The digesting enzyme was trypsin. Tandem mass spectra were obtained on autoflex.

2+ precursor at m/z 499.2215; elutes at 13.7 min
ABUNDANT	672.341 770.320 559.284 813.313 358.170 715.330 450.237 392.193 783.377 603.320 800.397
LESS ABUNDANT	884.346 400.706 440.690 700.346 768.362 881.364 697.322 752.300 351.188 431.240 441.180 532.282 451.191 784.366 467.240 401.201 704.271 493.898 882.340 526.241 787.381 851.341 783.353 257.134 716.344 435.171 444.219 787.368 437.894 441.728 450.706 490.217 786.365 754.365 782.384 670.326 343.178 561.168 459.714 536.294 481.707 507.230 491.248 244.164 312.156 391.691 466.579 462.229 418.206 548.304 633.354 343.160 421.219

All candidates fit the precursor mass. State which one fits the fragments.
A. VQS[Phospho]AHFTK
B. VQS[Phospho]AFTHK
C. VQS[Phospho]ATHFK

C, which is VQS[Phospho]ATHFK. Matches (b and y ions) = 4 for A, 4 for B and 6 for C.

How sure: very strong
Fragment assignments: 672.341 = y6-H3PO4; 770.320 = y6; 450.237 = prec-H3PO4^2+; 603.320 = y5; 800.397 = y7-H3PO4; 400.706 = y7-H3PO4^2+; 440.690 = y7-H2O^2+; 752.300 = y6-H2O; 431.240 = y3; 441.180 = y7-NH3^2+; 532.282 = y4; 704.271 = b6; 851.341 = b7; 490.217 = prec-H2O^2+